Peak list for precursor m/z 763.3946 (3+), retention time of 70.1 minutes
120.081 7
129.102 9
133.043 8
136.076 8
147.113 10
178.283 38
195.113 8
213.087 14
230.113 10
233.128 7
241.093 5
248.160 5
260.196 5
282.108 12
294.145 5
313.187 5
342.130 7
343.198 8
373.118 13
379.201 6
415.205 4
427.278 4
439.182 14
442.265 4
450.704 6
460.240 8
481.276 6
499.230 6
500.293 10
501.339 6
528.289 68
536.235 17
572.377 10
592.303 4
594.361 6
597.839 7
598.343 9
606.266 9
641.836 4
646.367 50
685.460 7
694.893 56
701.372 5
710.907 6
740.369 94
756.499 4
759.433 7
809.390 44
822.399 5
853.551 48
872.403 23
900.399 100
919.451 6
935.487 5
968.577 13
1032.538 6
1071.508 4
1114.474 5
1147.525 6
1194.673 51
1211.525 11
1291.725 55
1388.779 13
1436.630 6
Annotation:
| m/z | ion |
|---|---|
| 129.102 | y1-H2O |
| 133.043 | Imm-C(cam) |
| 147.113 | y1 |
| 195.113 | int(PP) |
| 213.087 | int(PD) |
| 260.196 | y2 |
| 313.187 | int(IAQ) |
| 342.130 | int(PED) |
| 373.118 | int(PDC[Carbamidomethyl]) |
| 415.205 | b4 |
| 427.278 | y8²⁺ |
| 439.182 | int(PPED) |
| 450.704 | b8²⁺ |
| 481.276 | int(PAIAQ) |
| 499.230 | b9²⁺ |
| 500.293 | a5 |
| 501.339 | y4 |
| 528.289 | b5 |
| 536.235 | int(PPPED) |
| 572.377 | y5 |
| 594.361 | int(PAIAQL) |
| 597.839 | y11²⁺ |
| 598.343 | y11²⁺ isotope |
| 646.367 | y12²⁺ |
| 685.460 | y6 |
| 694.893 | y13²⁺ |
| 740.369 | b7 |
| 756.499 | y7 |
| 853.551 | y8 |
| 872.403 | a8 |
| 900.399 | b8 |
| 968.577 | y9 |
| 1194.673 | y11 |
| 1291.725 | y12 |
| 1388.779 | y13 |
First choice: RNGSLPDC[Carbamidomethyl]PPPEDPAIAQLLK
Reliability: 99%
Modified residues: carbamidomethylation on C8; Theoretical neutral mass: 2287.1631 Da; Explained intensity: 75%; Backbone bonds with an ion: 14 of 20; Precursor neutral mass: 2287.162 Da; Stretches of unproven order: R1-S4, P6-D7, P11-E12, Q18-L19

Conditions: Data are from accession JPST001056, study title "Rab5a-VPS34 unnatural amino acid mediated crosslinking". The analysed material came from Homo sapiens. Conditions of this sample: material: SDS-PAGE gel band of crosslinked product (~126 kDa); treatment: crosslinking with Rab5a(Q79L)-GTP carrying BrCO6K at position 84; crosslinking partner: VPS34 complex II. The digesting enzyme was trypsin. Tandem mass spectra were obtained on Orbitrap Fusion Lumos.